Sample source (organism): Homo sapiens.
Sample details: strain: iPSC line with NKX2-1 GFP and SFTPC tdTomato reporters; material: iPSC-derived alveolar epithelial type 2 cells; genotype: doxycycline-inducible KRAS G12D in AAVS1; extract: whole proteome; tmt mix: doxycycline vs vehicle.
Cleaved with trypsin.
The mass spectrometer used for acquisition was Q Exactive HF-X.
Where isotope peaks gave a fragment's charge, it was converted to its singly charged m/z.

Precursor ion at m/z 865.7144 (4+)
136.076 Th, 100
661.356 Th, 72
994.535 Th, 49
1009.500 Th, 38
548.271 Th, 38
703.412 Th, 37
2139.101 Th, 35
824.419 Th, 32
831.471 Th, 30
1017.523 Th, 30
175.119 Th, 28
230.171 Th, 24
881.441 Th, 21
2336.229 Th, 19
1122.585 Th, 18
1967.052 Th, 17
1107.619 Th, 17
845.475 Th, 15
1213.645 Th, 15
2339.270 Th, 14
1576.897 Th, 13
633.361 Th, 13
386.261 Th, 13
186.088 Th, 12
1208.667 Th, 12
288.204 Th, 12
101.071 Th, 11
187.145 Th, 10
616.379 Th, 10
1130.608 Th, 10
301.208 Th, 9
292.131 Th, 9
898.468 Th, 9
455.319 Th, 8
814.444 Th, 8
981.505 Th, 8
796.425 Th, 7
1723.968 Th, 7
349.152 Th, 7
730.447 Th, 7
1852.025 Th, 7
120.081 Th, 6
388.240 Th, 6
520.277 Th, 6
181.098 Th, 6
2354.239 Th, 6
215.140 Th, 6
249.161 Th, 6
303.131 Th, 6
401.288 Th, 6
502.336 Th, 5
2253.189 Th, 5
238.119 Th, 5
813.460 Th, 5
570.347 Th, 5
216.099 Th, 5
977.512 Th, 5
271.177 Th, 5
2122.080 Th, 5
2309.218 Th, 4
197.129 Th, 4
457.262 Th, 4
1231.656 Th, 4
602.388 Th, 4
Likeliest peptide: (tmt)-ASC(cam)LYGQLPK(tmt)FQDGDLTLYQSNTILR - 99%
Modified residues: a TMT 6/10/11-plex tag on the N-terminus, carbamidomethylation on C3 and a TMT 6/10/11-plex tag on K10
Bonds covered: 23 of 25
Protein match: Glutathione S-transferase P (GSTP1, P09211)
Location: 46-71
Precursor neutral mass: 3458.828 Da
Residues the ladder does not order: P9-K10, G14-D15
Interpreted peaks: 136.076 Imm-Y; 661.356 b4; 994.535 y8; 1009.500 b7; 548.271 b3; 703.412 y6; 2139.101 b15; 824.419 b5; 831.471 y7; 175.119 y1; 230.171 tag ion; 881.441 b6; 1122.585 b8; 1967.052 b13; 1107.619 y9; 845.475 int(PK(tmt)FQD); 1576.897 b10; 633.361 a4; 186.088 int(GQ); 1208.667 y10; 288.204 y2; 101.071 Imm-Q; 187.145 int(LT-CO); 616.379 y5; 301.208 b1; 292.131 int(YQ); 455.319 int(PK(tmt)); 814.444 y7-NH3; 981.505 a7; 796.425 a5; 1723.968 b11; 349.152 int(YGQ); 730.447 int(PK(tmt)FQ); 1852.025 b12; 120.081 Imm-F; 388.240 b2; 520.277 a3; 215.140 int(LT); 303.131 int(SNT); 401.288 y3; 502.336 y4; 813.460 y7-H2O; 216.099 int(QS); 977.512 y8-NH3; 271.177 y2-NH3; 2122.080 b15-NH3; 197.129 int(LT-H2O); 602.388 int(PK(tmt)F)